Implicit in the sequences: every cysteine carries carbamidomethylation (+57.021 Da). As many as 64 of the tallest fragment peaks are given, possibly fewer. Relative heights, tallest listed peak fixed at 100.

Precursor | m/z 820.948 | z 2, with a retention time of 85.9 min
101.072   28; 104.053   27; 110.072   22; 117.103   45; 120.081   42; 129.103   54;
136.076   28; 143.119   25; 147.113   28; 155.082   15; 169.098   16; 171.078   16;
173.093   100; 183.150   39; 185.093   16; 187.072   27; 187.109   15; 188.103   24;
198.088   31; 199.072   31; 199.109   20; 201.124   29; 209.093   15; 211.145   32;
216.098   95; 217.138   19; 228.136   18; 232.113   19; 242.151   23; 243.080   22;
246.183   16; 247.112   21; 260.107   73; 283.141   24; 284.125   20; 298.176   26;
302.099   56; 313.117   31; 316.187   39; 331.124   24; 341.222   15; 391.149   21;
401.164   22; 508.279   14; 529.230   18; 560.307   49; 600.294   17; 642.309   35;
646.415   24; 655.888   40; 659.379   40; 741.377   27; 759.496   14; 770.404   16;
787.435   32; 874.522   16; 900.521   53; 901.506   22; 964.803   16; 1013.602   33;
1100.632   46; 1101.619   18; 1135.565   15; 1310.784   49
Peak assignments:
| m/z | ion |
|---|---|
| 147.113 | y1 |
| 246.183 | y2 |
| 560.307 | y5 |
| 659.379 | y6 |
| 787.435 | y7 |
| 900.521 | y8 |
| 1013.602 | y9 |
| 1100.632 | y10 |
| 1310.784 | y12 |
| 655.888 | y12²⁺ |
| 216.098 | b2 |
| 331.124 | b3 |
| 741.377 | b7 |
| 129.103 | y1-H2O |
| 770.404 | y7-NH3 |
| 198.088 | b2-H2O |
| 199.072 | b2-NH3 |
| 313.117 | b3-H2O |
| 188.103 | a2 |
| 298.176 | int. PLS |
| 341.222 | int. LQV |
| 101.072 | imm(Q) |
Hits:
1. NTDPLSLLQVGQEVK (prob. 99%)
Modified residues: none | Intensity explained: 41% | Bonds covered: 10 of 14

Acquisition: This sample is of Marchantia polymorpha origin. Streptavidin or Myc-Trap pulldown, on-bead trypsin digestion, stage-tip desalting; nanoLC C18 (EASY-nLC) coupled to Q Exactive (Plus), DDA Top10/Top15 HCD. Proteolytic enzyme: trypsin. MS/MS on Q Exactive, fragmentation by HCD.